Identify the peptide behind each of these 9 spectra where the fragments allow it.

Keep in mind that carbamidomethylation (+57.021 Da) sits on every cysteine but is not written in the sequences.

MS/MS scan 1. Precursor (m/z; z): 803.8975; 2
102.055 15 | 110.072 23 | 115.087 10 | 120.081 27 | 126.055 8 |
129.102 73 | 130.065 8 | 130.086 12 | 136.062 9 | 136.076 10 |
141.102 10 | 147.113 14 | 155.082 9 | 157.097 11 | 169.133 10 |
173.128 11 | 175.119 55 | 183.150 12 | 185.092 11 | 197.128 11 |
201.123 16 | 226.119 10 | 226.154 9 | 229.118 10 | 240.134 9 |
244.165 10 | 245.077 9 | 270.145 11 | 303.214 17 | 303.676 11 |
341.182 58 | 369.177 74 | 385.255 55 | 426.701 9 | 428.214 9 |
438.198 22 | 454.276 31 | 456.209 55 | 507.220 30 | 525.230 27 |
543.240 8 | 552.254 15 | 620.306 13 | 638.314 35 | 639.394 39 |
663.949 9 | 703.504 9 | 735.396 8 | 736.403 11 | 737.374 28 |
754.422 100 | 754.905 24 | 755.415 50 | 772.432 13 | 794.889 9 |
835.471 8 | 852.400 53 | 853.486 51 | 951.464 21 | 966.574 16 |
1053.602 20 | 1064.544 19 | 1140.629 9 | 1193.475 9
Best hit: unidentified

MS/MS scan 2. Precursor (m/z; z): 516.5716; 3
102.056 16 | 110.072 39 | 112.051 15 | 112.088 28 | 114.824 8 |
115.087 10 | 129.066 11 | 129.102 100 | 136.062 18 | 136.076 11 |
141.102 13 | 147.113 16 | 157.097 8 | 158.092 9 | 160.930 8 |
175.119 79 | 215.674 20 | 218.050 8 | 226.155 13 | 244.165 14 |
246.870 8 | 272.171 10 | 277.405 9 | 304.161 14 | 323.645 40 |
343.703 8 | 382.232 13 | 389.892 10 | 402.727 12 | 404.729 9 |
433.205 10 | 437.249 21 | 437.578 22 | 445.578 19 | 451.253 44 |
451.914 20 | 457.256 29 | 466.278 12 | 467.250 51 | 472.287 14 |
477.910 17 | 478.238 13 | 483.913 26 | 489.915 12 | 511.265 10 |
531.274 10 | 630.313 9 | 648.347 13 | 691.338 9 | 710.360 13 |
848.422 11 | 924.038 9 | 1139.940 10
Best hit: unassigned

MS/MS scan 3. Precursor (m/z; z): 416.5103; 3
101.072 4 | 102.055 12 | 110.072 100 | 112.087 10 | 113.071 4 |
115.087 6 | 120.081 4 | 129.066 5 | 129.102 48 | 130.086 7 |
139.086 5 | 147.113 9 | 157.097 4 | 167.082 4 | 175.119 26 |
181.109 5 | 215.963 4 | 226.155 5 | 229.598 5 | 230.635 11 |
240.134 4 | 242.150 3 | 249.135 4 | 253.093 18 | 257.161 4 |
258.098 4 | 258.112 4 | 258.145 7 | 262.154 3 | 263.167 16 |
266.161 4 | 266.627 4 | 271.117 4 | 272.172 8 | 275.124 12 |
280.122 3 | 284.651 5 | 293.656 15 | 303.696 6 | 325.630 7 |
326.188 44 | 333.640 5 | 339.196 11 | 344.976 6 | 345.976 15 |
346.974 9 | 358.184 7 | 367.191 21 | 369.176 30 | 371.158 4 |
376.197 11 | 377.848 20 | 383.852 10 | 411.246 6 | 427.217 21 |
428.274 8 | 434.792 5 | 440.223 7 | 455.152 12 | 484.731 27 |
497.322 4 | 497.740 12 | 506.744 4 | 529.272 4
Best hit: HDSDTS(ph)PPRR (0.60); HDSDT(ph)SPPRR (0.25); HDS(ph)DTSPPRR (0.10)
The site of the modification is ambiguous.
Peak labels under the best match:
110.072 → immonium H
175.119 → y1
253.093 → b2
263.167 → y4++
455.152 → b4
383.852 → p-H3PO4+++
112.087 → immonium R-NH3
428.274 → y3
411.246 → y3-NH3
506.744 → y9-H3PO4++

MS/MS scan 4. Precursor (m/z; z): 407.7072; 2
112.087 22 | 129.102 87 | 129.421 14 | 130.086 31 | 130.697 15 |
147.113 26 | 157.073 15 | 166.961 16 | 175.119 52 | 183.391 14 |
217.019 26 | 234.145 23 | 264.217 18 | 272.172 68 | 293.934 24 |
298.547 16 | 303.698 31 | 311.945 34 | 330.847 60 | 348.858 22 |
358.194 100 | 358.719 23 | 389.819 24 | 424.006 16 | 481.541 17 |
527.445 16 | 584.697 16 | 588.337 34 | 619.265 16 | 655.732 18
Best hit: KAS(ph)ITSK (0.70); KAS(ph)LTSK (0.25)
Mass alone cannot separate the I and L versions.
Peak labels under the best match:
129.102 → y1-H2O
588.337 → y6-H3PO4
130.086 → y1-NH3
147.113 → y1
234.145 → y2
358.719 → p-H3PO4++

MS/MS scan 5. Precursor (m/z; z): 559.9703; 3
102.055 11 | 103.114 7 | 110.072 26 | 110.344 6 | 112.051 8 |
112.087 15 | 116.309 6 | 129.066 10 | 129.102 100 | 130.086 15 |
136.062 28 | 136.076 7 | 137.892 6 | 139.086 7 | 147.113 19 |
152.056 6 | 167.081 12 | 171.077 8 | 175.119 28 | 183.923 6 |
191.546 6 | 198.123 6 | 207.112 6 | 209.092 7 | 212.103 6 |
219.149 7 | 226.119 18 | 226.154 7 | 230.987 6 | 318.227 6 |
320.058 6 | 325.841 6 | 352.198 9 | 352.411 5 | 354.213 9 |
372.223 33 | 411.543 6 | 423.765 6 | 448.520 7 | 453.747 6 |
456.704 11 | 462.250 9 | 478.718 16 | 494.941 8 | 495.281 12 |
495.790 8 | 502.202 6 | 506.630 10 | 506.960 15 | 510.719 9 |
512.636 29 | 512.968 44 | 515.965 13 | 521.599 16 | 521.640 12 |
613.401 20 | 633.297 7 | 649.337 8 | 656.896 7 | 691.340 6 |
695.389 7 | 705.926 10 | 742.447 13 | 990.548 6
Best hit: unidentified

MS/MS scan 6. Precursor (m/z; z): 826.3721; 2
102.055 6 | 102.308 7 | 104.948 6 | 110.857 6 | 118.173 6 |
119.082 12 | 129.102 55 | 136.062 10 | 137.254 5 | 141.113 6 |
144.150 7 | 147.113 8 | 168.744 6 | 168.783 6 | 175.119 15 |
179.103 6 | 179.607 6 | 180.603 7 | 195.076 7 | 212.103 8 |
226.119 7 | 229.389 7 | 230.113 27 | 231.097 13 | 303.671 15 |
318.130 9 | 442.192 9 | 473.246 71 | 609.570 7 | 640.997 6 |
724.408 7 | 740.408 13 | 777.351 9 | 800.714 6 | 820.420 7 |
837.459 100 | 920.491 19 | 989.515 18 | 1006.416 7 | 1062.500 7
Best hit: no peptide assigned

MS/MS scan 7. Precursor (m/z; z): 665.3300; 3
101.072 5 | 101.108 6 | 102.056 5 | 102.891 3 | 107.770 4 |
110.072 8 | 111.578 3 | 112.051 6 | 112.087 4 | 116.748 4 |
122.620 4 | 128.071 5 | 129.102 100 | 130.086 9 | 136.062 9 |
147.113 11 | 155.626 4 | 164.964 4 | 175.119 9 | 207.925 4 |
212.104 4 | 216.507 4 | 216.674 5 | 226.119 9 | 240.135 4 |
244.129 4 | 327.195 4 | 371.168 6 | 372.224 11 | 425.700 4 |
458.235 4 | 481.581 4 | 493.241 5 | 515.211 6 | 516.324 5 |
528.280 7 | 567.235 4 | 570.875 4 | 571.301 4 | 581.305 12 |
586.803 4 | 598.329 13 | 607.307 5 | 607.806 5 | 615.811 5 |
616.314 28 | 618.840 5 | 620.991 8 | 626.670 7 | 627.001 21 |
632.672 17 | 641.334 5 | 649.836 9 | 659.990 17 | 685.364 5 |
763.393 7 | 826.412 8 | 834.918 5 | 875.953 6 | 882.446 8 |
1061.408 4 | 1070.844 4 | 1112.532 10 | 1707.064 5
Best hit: none found

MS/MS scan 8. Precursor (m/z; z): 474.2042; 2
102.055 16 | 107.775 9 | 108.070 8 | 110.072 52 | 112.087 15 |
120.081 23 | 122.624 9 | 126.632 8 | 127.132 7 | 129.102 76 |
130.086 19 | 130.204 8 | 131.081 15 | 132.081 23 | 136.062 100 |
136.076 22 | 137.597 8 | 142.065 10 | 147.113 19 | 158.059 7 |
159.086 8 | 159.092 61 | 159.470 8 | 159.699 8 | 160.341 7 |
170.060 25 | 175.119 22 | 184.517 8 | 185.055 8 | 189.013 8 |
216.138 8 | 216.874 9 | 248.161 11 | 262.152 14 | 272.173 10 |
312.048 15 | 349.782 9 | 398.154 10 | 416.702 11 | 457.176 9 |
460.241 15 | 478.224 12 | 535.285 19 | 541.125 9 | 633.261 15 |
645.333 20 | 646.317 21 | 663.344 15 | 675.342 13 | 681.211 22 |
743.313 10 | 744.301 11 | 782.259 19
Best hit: WQS(ph)AFTK (0.95); WQSAFT(ph)K (0.05)
The site of the modification is ambiguous.
Peak labels under the best match:
129.102 → y1-H2O
159.092 → immonium W
120.081 → immonium F
147.113 → y1
130.086 → y1-NH3
535.285 → y5-H3PO4
633.261 → y5
663.344 → y6-H3PO4
248.161 → y2
744.301 → y6-NH3
743.313 → y6-H2O

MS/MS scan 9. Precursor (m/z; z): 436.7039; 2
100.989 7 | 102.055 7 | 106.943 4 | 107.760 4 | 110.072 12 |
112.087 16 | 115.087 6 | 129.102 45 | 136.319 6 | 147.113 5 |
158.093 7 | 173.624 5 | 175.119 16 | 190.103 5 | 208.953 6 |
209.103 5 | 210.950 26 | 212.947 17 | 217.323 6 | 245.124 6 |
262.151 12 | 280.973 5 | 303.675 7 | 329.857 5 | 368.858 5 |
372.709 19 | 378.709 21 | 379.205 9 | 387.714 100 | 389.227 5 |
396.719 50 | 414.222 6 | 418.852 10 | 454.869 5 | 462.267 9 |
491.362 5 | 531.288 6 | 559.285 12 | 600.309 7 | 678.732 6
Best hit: RSS(ph)TVSR (0.75); RS(ph)STVSR (0.20); RSST(ph)VSR (0.05)
The site of the modification is ambiguous.
Peak labels under the best match:
387.714 → p-H3PO4++
112.087 → immonium R-NH3
175.119 → y1
262.151 → y2
462.267 → y4
600.309 → b6-H3PO4
158.093 → y1-NH3
414.222 → b4-H3PO4
245.124 → y2-NH3
531.288 → y5-H3PO4

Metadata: The analysed material came from Homo sapiens. Measured on Q Exactive HF.